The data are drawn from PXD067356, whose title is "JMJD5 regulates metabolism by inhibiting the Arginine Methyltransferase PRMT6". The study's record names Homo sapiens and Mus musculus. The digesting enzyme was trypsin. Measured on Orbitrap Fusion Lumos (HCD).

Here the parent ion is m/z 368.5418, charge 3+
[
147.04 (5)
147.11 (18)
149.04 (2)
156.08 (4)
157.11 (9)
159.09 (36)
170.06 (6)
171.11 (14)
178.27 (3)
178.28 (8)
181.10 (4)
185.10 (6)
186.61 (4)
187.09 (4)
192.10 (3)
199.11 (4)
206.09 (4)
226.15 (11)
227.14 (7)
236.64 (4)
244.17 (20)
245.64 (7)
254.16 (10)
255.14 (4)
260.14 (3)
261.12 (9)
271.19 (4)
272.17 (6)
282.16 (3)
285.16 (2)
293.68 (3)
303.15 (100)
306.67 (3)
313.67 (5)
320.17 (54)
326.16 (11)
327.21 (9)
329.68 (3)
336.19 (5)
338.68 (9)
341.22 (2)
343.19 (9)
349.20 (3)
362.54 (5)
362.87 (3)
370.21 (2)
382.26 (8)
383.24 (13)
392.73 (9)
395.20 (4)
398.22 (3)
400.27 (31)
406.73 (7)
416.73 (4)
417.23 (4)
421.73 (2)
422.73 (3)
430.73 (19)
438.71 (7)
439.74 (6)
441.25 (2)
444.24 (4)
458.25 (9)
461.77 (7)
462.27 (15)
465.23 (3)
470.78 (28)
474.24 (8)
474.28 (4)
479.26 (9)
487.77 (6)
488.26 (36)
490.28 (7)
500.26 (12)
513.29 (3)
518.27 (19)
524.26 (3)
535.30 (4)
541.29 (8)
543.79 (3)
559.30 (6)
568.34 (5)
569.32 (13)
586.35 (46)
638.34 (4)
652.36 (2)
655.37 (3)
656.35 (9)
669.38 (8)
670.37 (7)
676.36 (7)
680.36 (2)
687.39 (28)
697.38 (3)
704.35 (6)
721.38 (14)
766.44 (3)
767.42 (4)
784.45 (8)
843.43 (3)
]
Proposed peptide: YRPTWRPK - 99%
PTMs: none
Chemical formula: C52H78N16O11
Precursor mass error: -0.0 ppm
Matched intensity: 68%
Bond coverage: 7 of 7
Residues the ladder does not order: none
Annotation: 147.11 [y1] | 159.09 [imm. W] | 171.11 [internal PT-CO] | 181.10 [internal PT-H2O] | 199.11 [internal PT] | 226.15 [y2-H2O] | 227.14 [y2-NH3] | 244.17 [y2] | 254.16 [internal RP] | 285.16 [y4-NH3 2+] | 293.68 [y4 2+] | 303.15 [b2-NH3] | 320.17 [b2] | 343.19 [internal WR] | 362.54 [precursor-H2O 3+] | 362.87 [precursor-NH3 3+] | 382.26 [y3-H2O] | 383.24 [y3-NH3] | 392.73 [y6 2+] | 400.27 [y3] | 417.23 [b3] | 421.73 [b6-H2O 2+] | 430.73 [b6 2+] | 444.24 [internal TWR] | 461.77 [y7-H2O 2+] | 462.27 [y7-NH3 2+] | 470.78 [y7 2+] | 479.26 [b7 2+] | 490.28 [a4] | 500.26 [b4-H2O] | 518.27 [b4] | 541.29 [internal RPTW] | 568.34 [y4-H2O] | 569.32 [y4-NH3] | 586.35 [y4] | 638.34 [internal PTWRP] | 669.38 [y5-H2O] | 670.37 [y5-NH3] | 676.36 [a5] | 687.39 [y5] | 704.35 [b5] | 766.44 [y6-H2O] | 767.42 [y6-NH3] | 784.45 [y6] | 843.43 [b6-NH3]